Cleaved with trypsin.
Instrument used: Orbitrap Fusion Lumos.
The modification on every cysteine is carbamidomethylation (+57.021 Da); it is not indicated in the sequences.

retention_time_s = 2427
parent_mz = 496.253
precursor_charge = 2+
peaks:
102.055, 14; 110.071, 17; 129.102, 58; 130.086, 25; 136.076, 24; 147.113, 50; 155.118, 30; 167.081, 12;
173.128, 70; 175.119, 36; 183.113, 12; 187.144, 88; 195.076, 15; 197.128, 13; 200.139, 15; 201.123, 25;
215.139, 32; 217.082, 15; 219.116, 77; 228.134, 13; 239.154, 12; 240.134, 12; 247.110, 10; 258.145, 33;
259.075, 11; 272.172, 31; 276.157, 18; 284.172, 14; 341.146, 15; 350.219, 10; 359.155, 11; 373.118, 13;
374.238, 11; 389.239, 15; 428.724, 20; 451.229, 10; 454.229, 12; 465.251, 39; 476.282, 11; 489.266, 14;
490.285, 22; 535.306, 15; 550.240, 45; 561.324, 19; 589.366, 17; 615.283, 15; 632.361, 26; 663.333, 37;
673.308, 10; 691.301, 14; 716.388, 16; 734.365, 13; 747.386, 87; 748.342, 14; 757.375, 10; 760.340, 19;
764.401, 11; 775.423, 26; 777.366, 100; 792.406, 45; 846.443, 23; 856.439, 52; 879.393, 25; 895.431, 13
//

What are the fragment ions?
175.12 -> y1 | 187.14 -> a2 | 197.13 -> b2-H2O | 215.14 -> b2 | 550.24 -> y4 | 760.34 -> y6-NH3 | 777.37 -> y6

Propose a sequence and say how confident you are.
TLNICQSR
Conf.: confident

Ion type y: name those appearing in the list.
y1, y4 and y6.

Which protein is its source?
VWFA domain-containing protein (g.37677, A0A1B6F181, Cuerna arida), residues 727 to 734.

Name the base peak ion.
For m/z 777.366, the assignment is y6: the last 6 residues (NICQSR), charge 1+.